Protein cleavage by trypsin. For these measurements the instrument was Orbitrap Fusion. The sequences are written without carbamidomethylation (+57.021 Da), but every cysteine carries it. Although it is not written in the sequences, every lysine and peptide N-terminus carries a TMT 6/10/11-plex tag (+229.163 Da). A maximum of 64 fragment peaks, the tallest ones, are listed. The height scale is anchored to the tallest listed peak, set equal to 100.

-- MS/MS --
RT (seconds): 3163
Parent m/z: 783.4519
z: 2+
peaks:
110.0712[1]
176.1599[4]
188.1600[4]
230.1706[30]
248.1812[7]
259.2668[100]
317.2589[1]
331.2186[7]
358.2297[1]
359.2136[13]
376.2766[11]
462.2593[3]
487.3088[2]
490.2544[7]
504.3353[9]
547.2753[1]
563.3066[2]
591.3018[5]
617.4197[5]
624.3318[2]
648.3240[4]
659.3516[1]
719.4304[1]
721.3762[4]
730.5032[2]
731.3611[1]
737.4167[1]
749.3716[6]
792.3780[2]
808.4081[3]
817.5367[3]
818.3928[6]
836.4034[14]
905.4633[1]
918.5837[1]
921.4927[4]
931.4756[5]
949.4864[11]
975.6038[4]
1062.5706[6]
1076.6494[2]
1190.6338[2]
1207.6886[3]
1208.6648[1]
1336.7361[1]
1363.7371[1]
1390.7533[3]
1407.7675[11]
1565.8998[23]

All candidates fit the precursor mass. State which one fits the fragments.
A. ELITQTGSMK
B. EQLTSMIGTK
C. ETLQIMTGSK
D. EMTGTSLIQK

Option: D; peptide: EMTGTSLIQK. A count of matched b and y ions gives 4 for A, 4 for B, 4 for C and 18 for D.

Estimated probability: 99%
What each peak is: 376.2766: y1 | 504.3353: y2 | 617.4197: y3 | 730.5032: y4 | 817.5367: y5 | 918.5837: y6 | 975.6038: y7 | 1076.6494: y8 | 1207.6886: y9 | 359.2136: b1 | 490.2544: b2 | 591.3018: b3 | 648.3240: b4 | 749.3716: b5 | 836.4034: b6 | 949.4864: b7 | 1062.5706: b8 | 1190.6338: b9 | 487.3088: y2-NH3 | 731.3611: b5-H2O | 818.3928: b6-H2O | 931.4756: b7-H2O | 331.2186: a1 | 462.2593: a2 | 563.3066: a3 | 721.3762: a5 | 808.4081: a6 | 921.4927: a7 | 1565.8998: precursor | 230.1706: intact tag